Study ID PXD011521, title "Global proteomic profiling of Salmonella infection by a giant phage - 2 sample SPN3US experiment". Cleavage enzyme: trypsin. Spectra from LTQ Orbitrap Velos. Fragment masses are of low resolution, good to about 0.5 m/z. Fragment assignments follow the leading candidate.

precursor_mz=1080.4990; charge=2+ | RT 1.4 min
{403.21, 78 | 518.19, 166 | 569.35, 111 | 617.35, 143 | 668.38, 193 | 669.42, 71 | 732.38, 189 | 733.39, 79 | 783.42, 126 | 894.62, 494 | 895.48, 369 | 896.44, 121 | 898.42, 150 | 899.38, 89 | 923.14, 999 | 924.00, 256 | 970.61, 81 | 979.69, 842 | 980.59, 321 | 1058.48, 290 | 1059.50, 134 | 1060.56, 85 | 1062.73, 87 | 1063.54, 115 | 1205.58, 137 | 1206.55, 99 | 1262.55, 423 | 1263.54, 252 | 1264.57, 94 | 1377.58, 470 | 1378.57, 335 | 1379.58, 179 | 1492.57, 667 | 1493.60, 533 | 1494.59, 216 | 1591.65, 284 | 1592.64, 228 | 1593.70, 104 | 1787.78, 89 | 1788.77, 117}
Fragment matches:
403.21,y3
518.19,y4
569.35,b6
617.35,y5
668.38,b7
669.42,b7 isotope
732.38,y6
733.39,y6 isotope
783.42,b8
894.62,y15++
898.42,b9
899.38,b9 isotope
923.14,y16++
970.61,y17-H2O++
979.69,y17++
1058.48,y8
1059.50,y8 isotope
1205.58,y9
1206.55,y9 isotope
1262.55,y10
1263.54,y10 isotope
1377.58,y11
1378.57,y11 isotope
1492.57,y12
1493.60,y12 isotope
1591.65,y13
1592.64,y13 isotope
1787.78,y15
1788.77,y15 isotope
Peptide call: MAIGPVVDN(deam)GFYYDVDLDR (very high)
Mods: deamidation on N9
Chemical formula: C97H142N22O32S
Monoisotopic mass: 2158.9881 Da
Mass error: -2.2 ppm
Intensity explained: 80%
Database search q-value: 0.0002